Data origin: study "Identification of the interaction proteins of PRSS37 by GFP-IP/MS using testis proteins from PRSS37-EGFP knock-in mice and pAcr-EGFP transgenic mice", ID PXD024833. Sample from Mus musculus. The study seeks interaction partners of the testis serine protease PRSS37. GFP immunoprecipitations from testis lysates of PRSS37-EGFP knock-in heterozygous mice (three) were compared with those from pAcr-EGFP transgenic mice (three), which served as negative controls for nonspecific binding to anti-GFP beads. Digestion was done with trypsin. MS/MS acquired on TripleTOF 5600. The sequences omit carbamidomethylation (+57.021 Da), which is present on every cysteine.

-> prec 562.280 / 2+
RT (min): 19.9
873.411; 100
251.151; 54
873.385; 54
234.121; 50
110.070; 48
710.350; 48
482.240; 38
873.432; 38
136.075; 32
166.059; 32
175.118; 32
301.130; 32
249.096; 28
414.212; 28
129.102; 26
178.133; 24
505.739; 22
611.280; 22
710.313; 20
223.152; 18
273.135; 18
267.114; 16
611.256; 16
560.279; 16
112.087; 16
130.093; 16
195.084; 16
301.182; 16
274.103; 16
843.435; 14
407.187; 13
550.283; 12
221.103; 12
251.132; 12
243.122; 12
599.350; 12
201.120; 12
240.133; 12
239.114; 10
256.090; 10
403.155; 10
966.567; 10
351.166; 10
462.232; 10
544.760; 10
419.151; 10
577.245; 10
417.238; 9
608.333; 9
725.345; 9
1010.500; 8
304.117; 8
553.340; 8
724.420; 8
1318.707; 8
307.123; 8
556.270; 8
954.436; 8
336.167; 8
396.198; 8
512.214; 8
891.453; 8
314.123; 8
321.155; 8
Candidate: LHYVEGSYR - 99%
Modifications: none; Molecular formula: C51H74N14O15; Matched intensity: 38%; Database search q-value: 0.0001; Neutral mass: 1122.545 Da; Order taken from the database: G6-Y8
Assignments: immonium H (110.070), immonium R-NH3 (112.087), immonium Y (136.075), y1 (175.118), b2 (251.151), int(EGS) (274.103), y2-NH3 (321.155), b3-H2O (396.198), b3 (414.212), y4 (482.240), y8^2 (505.739), y5 (611.280), y6 (710.350), y7 (873.411)